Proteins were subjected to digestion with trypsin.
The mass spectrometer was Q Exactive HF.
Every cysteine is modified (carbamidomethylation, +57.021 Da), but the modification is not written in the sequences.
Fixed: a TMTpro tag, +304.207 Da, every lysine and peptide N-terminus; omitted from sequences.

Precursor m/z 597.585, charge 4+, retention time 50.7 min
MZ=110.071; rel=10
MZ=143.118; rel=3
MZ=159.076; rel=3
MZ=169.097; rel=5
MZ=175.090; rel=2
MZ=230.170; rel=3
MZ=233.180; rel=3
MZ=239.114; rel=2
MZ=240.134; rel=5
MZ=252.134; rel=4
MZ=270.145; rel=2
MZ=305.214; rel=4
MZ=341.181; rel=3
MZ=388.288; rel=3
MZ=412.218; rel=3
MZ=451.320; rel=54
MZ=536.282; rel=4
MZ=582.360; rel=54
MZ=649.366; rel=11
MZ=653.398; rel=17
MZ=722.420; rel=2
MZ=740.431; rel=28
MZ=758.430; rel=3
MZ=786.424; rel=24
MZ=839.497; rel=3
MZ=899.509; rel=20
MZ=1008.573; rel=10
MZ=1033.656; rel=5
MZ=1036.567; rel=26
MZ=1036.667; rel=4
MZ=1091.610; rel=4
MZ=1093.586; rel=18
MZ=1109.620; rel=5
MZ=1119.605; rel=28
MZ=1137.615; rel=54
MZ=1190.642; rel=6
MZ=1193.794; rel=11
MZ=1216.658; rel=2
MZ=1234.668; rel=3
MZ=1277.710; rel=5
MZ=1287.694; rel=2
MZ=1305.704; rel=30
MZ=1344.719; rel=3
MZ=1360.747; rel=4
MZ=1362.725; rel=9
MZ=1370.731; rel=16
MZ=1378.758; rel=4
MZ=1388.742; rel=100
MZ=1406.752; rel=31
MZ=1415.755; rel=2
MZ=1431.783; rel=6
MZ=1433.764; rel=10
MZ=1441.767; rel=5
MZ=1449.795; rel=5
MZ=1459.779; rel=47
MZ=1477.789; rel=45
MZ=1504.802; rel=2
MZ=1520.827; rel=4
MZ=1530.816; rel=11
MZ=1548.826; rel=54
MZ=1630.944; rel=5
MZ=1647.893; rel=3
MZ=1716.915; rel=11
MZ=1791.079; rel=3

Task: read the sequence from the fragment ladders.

The precursor ion at m/z 597.585 carries charge 4+, so its neutral mass is 2386.311 Da.

y fragments, read from the C-terminus, starting with one water and one proton (19.018):
y1 451.320: +432.302 = K(+304.21)
y2 582.360: +131.040 = M
y3 653.398: +71.038 = A
y4 740.431: +87.033 = S
y5 839.497: +99.066 = V
Taking the last y ion from MH+ leaves 1547.82 = a stretch that the mass alone does not identify

The b-ion series, read from the N-terminus, with a start of 1.007 (one proton):
b2 536.282: +535.275 = a gap, perhaps A + C(+57.02), after taking off the terminal +304.21
b3 649.366: +113.084 = L/I
b4 786.424: +137.058 = H
b5 899.509: +113.085 = L/I
b6 1036.567: +137.058 = H
b7 1137.615: +101.048 = T
b8 1234.668: +97.053 = P
b9 1305.704: +71.036 = A
b10 1406.752: +101.048 = T
b11 1477.789: +71.037 = A
b12 1548.826: +71.037 = A
b13 1647.893: +99.067 = V

These steps get as far as [535.275 Da]LHLHTPATAAVSAMK, leaving the gaps open. I and L are not distinguished.

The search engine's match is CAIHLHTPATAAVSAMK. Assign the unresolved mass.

535.275 Da is [+304.2071]-C[+57.0215]A, whose residues add up to 535.275.
The peptide's calculated mass is 2386.311 Da.

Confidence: near certain
Interpreted peaks: immonium H 110.071, int SA 159.076, int PA 169.097, int HT 239.114, int TPA-H2O 252.134, int TPA 270.145, intact tag 305.214, int PATA 341.181, int PATAA 412.218, y1+ 451.320, b2+ 536.282, y2+ 582.360, b3+ 649.366, y3+ 653.398, y4-H2O+ 722.420, y4+ 740.431, a4+ 758.430, b4+ 786.424, y5+ 839.497, b5+ 899.509, a6+ 1008.573, b6+ 1036.567, a7+ 1109.620, b7-H2O+ 1119.605, b7+ 1137.615, b8-H2O+ 1216.658, b8+ 1234.668, a9+ 1277.710, b9-H2O+ 1287.694, b9+ 1305.704, a10+ 1378.758, b10-H2O+ 1388.742, b10+ 1406.752, a11+ 1449.795, b11-H2O+ 1459.779, b11+ 1477.789, a12+ 1520.827, b12-H2O+ 1530.816, b12+ 1548.826, b13+ 1647.893, b14-H2O+ 1716.915